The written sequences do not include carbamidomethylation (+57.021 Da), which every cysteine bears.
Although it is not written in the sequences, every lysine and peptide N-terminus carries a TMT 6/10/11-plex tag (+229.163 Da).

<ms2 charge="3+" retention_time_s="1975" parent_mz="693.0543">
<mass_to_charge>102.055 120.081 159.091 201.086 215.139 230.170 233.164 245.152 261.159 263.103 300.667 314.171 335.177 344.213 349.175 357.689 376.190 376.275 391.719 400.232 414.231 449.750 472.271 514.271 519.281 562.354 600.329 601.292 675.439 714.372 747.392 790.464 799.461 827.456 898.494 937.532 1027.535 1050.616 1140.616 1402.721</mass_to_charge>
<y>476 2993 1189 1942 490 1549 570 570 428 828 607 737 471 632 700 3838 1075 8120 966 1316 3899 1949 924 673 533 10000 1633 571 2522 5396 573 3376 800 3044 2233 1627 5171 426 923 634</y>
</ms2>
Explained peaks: imm. E at 102.055, imm. F at 120.081, imm. W at 159.091, internal AE at 201.086, whole tag at 230.170, internal LF-28 at 233.164, internal LF at 261.159, internal FD at 263.103, internal IAE at 314.171, b1 at 344.213, y1 at 376.275, b2 at 472.271, y2 at 562.354, b3 at 600.329, y3 at 675.439, b4 at 714.372, y4 at 790.464, a5 at 799.461, b5 at 827.456, b6 at 898.494, y5 at 937.532, b7 at 1027.535, y6 at 1050.616, b8 at 1140.616, b10 at 1402.721
Best candidate: NQQNIAELFDLWK (confidence 0.99)
Explained intensity: 76%
Bond coverage: 12 of 12

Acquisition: This sample is of Qipengyuania flava origin. The peptides result from digestion with trypsin. Spectra were recorded on Q Exactive Plus using HCD fragmentation.